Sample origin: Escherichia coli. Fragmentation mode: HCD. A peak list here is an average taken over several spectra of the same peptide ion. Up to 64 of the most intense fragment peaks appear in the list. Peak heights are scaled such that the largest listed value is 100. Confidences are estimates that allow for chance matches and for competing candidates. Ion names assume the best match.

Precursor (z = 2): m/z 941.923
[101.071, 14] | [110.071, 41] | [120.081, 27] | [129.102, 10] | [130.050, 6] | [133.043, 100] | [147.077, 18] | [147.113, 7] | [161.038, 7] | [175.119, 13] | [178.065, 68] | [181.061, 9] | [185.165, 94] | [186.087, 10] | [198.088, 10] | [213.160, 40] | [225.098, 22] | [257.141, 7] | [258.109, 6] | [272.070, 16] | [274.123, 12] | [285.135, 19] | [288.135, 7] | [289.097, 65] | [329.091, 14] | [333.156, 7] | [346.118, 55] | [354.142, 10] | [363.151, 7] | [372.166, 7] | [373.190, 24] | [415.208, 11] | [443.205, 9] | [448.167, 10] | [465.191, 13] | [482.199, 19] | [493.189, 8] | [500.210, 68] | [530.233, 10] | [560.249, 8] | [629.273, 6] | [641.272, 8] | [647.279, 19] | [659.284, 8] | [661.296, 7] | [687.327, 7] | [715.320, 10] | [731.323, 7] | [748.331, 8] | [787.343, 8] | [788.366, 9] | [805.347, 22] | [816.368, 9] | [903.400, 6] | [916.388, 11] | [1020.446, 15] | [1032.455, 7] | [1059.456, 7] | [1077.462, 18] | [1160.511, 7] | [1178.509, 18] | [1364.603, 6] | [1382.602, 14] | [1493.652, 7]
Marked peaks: 147.077: y1; 363.151: y3; 500.210: y4; 647.279: y5; 748.331: y6; 805.347: y7; 1020.446: y9; 1077.462: y10; 1178.509: y11; 1382.602: y13; 213.160: b2; 373.190: b3; 130.050: y1-NH3; 258.109: y2-H2O; 482.199: y4-H2O; 629.273: y5-H2O; 787.343: y7-H2O; 916.388: y8-NH3; 1059.456: y10-H2O; 530.233: y10-H2O(2+); 687.327: b6-H2O; 185.165: a2; 186.087: int(QG); 225.098: int(HS); 257.141: int(FH-CO); 274.123: int(IC(cam)); 285.135: int(FH); 289.097: int(C(cam)Q); 333.156: int(QGF); 346.118: int(C(cam)QG); 354.142: int(HSE); 372.166: int(FHS); 443.205: int(GTFH); 493.189: int(C(cam)QGF); 101.071: imm Q; 110.071: imm H; 120.081: imm F; 133.043: imm C(cam)
Ranked matches:
#1 VIC(cam)QGFTGSQGTFHSEQ (99%)
Formula: C80H119N23O28S | Theoretical neutral mass: 1881.8316 Da | Share of listed intensity explained: 74% | Bonds covered: 12 of 16 | Source protein: Succinate--CoA ligase [ADP-forming] subunit alpha (sucD, P0AGE9) | Residues: 11-27 | Taxon: Escherichia coli | Order taken from the database: V1-I2, G5-F6, S9-Q10, S15-E16